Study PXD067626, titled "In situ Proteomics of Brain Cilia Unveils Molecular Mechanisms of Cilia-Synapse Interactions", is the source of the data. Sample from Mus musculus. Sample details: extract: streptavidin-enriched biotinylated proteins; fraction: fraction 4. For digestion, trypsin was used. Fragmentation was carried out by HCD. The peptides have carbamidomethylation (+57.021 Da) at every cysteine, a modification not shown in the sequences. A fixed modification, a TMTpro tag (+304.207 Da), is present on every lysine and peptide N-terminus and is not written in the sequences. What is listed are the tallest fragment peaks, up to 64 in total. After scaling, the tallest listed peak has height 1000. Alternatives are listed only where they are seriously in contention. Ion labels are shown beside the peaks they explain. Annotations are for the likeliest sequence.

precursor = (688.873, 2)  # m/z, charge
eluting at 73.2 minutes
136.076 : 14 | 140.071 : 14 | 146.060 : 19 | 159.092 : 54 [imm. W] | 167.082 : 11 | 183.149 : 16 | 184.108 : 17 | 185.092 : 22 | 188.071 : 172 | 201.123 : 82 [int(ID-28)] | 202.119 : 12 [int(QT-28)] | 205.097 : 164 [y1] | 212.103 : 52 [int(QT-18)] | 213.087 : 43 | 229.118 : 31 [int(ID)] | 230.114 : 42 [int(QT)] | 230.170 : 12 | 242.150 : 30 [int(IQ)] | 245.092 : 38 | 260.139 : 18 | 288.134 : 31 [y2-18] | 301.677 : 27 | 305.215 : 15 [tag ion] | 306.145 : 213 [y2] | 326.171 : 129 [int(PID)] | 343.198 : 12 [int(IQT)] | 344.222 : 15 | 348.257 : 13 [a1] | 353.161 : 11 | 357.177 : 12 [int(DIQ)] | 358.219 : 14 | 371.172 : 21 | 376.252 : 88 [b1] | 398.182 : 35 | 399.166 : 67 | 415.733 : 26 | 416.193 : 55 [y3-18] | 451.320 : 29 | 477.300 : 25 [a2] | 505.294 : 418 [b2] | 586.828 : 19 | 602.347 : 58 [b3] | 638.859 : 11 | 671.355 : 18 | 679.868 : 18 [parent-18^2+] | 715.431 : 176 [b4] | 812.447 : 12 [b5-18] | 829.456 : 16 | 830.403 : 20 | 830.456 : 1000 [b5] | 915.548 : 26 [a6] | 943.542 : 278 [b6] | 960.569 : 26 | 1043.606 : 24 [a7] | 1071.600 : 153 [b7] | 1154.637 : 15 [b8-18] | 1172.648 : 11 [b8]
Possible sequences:
* AEPIDIQTW, probability 99%
Modified residues: only the fixed ones
Calculated monoisotopic mass: 1375.7308 Da
Explained intensity: 81%
From protein: Acyl-CoA:lysophosphatidylglycerol acyltransferase 1 (Lpgat1, Q91YX5)
Organism: Mus musculus